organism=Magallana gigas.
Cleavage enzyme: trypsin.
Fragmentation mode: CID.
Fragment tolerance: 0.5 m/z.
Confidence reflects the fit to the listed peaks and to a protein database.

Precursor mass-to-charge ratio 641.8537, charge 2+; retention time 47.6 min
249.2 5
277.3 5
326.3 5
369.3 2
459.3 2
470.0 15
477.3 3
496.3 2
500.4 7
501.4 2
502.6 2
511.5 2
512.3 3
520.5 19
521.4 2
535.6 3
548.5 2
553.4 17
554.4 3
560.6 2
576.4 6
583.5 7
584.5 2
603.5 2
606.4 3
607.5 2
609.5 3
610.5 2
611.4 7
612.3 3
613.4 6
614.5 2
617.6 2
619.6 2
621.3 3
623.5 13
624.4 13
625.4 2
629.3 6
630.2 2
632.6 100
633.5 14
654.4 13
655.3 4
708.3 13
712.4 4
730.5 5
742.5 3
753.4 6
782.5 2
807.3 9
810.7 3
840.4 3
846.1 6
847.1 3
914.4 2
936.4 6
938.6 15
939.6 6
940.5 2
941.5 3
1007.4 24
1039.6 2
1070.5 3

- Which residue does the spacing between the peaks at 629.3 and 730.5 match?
  A gap of 101.2 fits threonine (T), residue mass 101.0.

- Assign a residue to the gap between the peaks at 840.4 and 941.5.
  Difference 101.1, in line with threonine (T) (residue mass 101.0).

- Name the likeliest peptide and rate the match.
  LVETSVTPSPPR (high, 99%)

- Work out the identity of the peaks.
  * 369.3 = y3
* 512.3 = b5-H2O
* 553.4 = y5
* 554.4 = y5 iso1
* 611.4 = b6-H2O
* 612.3 = b6-H2O iso1
* 629.3 = b6
* 630.2 = b6 iso1
* 632.6 = precursor-H2O^2
* 654.4 = y6
* 655.3 = y6 iso1
* 712.4 = b7-H2O
* 730.5 = b7
* 753.4 = y7
* 840.4 = y8
* 941.5 = y9
* 1070.5 = y10

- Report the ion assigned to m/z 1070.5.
  The signal at m/z 1070.5 corresponds to y10, namely the last 10 residues (ETSVTPSPPR), charge 1+.

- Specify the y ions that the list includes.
  y3, y5, y6, y7, y8, y9 and y10.

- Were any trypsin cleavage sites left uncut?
  The peptide contains none.